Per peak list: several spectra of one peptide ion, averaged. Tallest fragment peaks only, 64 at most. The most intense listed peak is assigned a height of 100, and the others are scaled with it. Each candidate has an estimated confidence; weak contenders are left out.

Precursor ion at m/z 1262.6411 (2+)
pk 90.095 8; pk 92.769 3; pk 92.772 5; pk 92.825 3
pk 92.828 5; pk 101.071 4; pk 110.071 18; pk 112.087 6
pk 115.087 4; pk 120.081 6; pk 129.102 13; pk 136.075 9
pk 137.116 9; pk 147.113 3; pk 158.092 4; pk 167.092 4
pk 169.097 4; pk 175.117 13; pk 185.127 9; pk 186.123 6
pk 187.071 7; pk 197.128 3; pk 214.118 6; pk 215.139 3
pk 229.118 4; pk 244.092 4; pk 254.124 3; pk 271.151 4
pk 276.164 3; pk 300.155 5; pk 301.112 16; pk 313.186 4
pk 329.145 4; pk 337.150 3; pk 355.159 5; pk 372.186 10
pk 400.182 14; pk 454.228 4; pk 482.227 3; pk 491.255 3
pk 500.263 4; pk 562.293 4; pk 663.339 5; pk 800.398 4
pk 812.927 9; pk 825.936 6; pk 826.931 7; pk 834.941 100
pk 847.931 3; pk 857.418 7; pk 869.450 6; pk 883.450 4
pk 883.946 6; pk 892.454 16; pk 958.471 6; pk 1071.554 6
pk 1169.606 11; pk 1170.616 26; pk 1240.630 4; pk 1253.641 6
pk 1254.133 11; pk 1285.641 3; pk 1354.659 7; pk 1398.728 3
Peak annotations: y1+ +R 175.117, y2+ +T 276.164, y4+ +TN 491.255, y5+ +A 562.293, y6+ +T 663.339, y7+ +H 800.398, y8+ +G 857.418, y9+ +T 958.471, y10+ +L 1071.554, y11+ +V 1170.616, y12+ +D 1285.641, y13+ +L 1398.728, y16++ +GGR 834.941, y17++ +N(+0.98) 892.454, y22++ 1169.606, b2+ +AD 187.071, b3+ +N 301.112, b4+ +V 400.182, b13+ 1354.659, y1-NH3+ 158.092, y17-H2O++ 883.450, y17-NH3++ 883.946, b5-NH3+ 482.227, a4+ 372.186, prec-H2O++ 1253.641, prec-NH3++ 1254.133, internal NV-CO 186.123, internal LT-H2O 197.128, internal NV 214.118, internal LT 215.139, internal LD 229.118, internal GGR 271.151, internal NVV 313.186, internal DNV 329.145, immonium H 110.071, immonium R-NH3 112.087
Top candidate: ADNVVLEN(+0.98)GGRLDVLTGHTATNTR
P(correct): 0.99
Modified residues: deamidation on N8; Protein's organism: Escherichia coli

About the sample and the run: Source organism: Escherichia coli. Fragmentation type: HCD.